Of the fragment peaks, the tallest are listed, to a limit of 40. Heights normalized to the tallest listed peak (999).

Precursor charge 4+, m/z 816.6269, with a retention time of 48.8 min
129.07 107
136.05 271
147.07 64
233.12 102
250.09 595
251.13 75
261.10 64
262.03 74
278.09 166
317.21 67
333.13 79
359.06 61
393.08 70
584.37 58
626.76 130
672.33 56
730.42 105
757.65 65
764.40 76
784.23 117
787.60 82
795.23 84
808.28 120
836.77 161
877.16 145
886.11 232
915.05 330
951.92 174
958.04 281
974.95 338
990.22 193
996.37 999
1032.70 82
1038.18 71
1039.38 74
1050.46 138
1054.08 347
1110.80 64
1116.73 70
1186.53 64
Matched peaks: 147.07 is y1+ +K; 317.21 is y3+ +GL; 730.42 is y13++; 808.28 is y14++ +R; 877.16 is y15++ +H; 1116.73 is y19++; 836.77 is y21+++ +FE; 886.11 is y22+++ +F; 915.05 is y23+++ +S; 958.04 is y24+++ +E; 996.37 is y25+++ +D; 278.09 is b2+ +NY; 393.08 is b3+ +D; 129.07 is y1-H2O+; 261.10 is b2-NH3+; 250.09 is a2+; 136.05 is immonium Y
Peptide: NYDESFFEDQVHHRPPASEYTM[Oxidation]HLGLK
Confidence: 99%
Calculated mass: 3262.4778 Da
Mass error: +0.2 ppm
Bond coverage: 11 of 26
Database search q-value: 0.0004
Protein's organism: Mus musculus
Observed mass: 3262.478 Da
Order not fixed by the main ion series: N1-Y2, F7-E8, D9-H12, P15-L24, G25-L26

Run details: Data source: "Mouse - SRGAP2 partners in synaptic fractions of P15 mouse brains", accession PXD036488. The sample material stems from Mus musculus. Synaptic membranes were prepared by subcellular fractionation and solubilised in CHAPS, then co-immunoprecipitated with antibody cross-linked to protein G magnetic beads. Proteins were digested on the beads with trypsin/LysC and desalted on C18 StageTips. LC-MS/MS was run on an Orbitrap Fusion. Conditions of this sample: strain: Swiss; material: brain synaptic membrane fraction; time: postnatal day 15; extract: co-immunoprecipitation, on-bead tryptic digest. Digest: trypsin. The peptide ions were fragmented by HCD; the mass spectrometer was Orbitrap Fusion. Fragments were measured at unit resolution, so match them within 0.5 m/z.